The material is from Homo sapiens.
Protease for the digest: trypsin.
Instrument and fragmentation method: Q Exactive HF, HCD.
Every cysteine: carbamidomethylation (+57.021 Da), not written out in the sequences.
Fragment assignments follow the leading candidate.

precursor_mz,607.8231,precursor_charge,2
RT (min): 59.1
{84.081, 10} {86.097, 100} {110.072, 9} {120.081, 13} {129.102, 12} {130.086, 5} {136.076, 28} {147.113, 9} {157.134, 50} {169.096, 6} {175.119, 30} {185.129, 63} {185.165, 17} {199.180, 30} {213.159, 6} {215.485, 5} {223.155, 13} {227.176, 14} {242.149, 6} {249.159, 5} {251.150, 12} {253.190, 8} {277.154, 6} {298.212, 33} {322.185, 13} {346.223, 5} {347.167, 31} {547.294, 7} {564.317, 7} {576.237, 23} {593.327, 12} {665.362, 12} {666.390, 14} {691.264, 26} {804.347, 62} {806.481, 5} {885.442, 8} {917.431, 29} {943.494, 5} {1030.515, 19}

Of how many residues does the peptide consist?
11 residues long.

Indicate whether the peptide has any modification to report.
None to report.

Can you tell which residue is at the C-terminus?
That is arginine (R).

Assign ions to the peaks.
| m/z | ion |
|---|---|
| 175.119 | y1 |
| 347.167 | y3 |
| 576.237 | y5 |
| 691.264 | y6 |
| 804.347 | y7 |
| 917.431 | y8 |
| 1030.515 | y9 |
| 185.129 | b2 |
| 298.212 | b3 |
| 157.134 | a2 |
| 199.180 | internal-IL-CO |
| 227.176 | internal-IL |
| 86.097 | Imm-L/I |

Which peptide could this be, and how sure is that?
AILILDNDGDR, 0.99
Likely interfering peptide: LVARPEPATGYTLEFR [z=3] - b2 213.159, y2 322.185, y4 564.317, y5 665.362, b6 666.390, y7 885.442